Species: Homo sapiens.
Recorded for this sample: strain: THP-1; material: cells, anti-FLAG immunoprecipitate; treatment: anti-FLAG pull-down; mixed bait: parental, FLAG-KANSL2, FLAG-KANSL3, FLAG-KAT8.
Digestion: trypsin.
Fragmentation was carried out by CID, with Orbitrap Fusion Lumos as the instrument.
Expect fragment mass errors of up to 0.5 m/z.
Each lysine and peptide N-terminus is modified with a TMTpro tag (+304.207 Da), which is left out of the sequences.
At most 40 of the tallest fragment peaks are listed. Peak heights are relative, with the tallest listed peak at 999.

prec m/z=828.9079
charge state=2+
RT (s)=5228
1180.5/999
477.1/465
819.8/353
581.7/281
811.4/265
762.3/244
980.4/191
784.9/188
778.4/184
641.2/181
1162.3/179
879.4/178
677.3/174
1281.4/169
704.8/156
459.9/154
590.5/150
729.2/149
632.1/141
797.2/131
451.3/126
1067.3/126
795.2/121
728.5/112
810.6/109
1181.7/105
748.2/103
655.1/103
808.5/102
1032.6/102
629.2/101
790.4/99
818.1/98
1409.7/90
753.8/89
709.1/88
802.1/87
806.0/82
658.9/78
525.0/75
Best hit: DLSQMTSITQND (99%)
Modified residues: only the fixed ones | Elemental formula: C61[13C]7H114N16[15N]2O27S | Bond coverage: 7 of 11 | Protein: Histone acetyltransferase KAT8 (KAT8, Q9H7Z6) | Termini: one end was not made by the enzyme
Peak annotations: 477.1 (y4); 658.9 (y6-H2O); 677.3 (y6); 748.2 (b4); 778.4 (y7); 819.8 (parent-H2O++); 879.4 (b5); 980.4 (b6); 1067.3 (b7); 1180.5 (b8); 1281.4 (b9); 1409.7 (b10)